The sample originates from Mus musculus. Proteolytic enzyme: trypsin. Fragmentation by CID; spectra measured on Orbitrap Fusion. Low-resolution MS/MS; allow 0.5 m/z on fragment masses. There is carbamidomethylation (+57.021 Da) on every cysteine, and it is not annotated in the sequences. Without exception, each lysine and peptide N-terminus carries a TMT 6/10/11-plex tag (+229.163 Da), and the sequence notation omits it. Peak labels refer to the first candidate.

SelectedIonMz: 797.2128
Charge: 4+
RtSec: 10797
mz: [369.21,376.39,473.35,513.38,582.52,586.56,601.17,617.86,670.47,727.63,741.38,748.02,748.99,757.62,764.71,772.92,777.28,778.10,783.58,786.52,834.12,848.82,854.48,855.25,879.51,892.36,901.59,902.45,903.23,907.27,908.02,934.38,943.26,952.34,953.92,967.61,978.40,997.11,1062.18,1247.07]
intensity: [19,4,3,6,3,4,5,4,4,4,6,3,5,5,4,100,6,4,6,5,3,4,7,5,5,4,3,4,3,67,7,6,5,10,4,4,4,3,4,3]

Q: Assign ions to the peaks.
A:
y3 369.21
b3 513.38
b5 741.38
prec-H3PO4 4+ 772.92
b6 854.48
b19-H3PO4 3+ or y5 907.27
y12 2+ 952.34
b7 967.61
y14-H3PO4 2+ 997.11

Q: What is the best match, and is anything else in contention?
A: PADLDLIQSTPFKPLALKT(+79.97)PPR
Estimated confidence: fairly confident
Other possibilities: PADLDLIQST(+79.97)PFKPLALKTPPR, doubtful

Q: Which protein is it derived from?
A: Mitochondrial fission factor (Mff, Q6PCP5), residues 71 to 92.

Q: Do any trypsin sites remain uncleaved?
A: The number of missed sites is 1: after K18.

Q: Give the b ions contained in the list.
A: b3, b5, b6 and b7.

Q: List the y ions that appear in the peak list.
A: y3 and y12.